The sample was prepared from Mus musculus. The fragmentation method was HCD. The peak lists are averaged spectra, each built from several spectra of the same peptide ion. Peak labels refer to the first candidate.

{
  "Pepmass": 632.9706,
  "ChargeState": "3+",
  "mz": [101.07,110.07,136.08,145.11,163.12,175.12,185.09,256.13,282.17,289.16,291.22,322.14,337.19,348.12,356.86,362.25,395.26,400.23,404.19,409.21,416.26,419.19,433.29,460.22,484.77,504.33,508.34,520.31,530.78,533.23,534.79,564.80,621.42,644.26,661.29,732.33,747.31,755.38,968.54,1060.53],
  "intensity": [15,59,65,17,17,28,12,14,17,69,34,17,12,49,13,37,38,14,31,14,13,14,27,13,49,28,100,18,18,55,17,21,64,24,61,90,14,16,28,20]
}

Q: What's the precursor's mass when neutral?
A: With 1.00728 as the proton mass, (m/z − 1.00728) × 3 = 1895.890 Da.

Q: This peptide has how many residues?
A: The peptide has 15 residues.

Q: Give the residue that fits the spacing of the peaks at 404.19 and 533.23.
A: gap=129.04; residue=glutamate (E); residue mass=129.04

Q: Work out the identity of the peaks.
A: 101.07 [immonium Q]; 110.07 [immonium H]; 136.08 [immonium Y]; 145.11 [tag ion]; 175.12 [y1]; 282.17 [b1]; 289.16 [y3]; 322.14 [y6-18^2]; 395.26 [b2]; 404.19 [y4]; 484.77 [b7-98^2]; 508.34 [b3]; 533.23 [y5]; 621.42 [b4]; 644.26 [y6-17]; 661.29 [y6]; 732.33 [y7]; 968.54 [b7-98]

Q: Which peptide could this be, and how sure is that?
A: [+144.1021]-HILIYS[+79.9663]DVAQEDGGR
Match confidence: 0.99
Runners-up: n/a

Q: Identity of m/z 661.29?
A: The signal at m/z 661.29 corresponds to y6, namely the last 6 residues (QEDGGR), charge 1+.

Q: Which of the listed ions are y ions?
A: y1, y3, y4, y5, y6 and y7.

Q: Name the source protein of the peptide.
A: Myosin-binding protein C, fast-type (Mybpc2, Q5XKE0), residues 399 to 413.